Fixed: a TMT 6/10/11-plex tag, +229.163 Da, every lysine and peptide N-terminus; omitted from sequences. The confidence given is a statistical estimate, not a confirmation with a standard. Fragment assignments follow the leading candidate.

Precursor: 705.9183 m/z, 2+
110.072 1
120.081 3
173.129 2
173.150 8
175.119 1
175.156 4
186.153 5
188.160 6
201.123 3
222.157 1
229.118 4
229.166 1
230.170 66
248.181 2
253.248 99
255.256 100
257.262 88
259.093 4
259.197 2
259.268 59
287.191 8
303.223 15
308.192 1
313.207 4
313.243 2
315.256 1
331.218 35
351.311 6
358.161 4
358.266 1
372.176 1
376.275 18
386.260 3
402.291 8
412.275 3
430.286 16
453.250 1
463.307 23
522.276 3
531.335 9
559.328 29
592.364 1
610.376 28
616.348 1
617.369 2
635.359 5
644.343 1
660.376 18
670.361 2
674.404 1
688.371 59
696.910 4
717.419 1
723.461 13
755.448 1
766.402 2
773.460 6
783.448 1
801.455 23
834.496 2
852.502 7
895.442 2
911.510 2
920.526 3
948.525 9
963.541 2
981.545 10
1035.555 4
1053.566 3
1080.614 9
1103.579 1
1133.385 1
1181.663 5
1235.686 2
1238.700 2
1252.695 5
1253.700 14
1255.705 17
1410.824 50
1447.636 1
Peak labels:
ion	m/z
imm(F)	120.081
tag ion	230.170
a1	303.223
b1	331.218
int. VEE	358.161
y1-H2O	358.266
int. EEI	372.176
y1	376.275
a2	402.291
b2-H2O	412.275
b2	430.286
y2	463.307
a3	531.335
b3	559.328
y3-H2O	592.364
y3	610.376
a4	660.376
b4-H2O	670.361
b4	688.371
precursor-H2O²⁺	696.910
y4	723.461
a5	773.460
b5-H2O	783.448
b5	801.455
y5-H2O	834.496
y5	852.502
a6	920.526
b6	948.525
y6-H2O	963.541
y6	981.545
b7	1035.555
y7	1080.614
precursor	1410.824
Ranked matches: {"TVEEIFSK": "very high, 99%"}
Mods: only the fixed ones
Elemental formula: C59[13C]8H109N11[15N]2O19
Theoretical neutral mass: 1409.8172 Da
Error: +3.4 ppm
Bond coverage: 7 of 7
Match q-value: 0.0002
Measured neutral mass: 1409.822 Da

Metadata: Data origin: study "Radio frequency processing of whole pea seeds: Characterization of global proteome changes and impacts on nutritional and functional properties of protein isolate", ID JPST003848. The material is from Lathyrus oleraceus subsp. oleraceus. Conditions of this sample: material: seed protein isolate. Enzyme: trypsin. Which instrument? Q Exactive.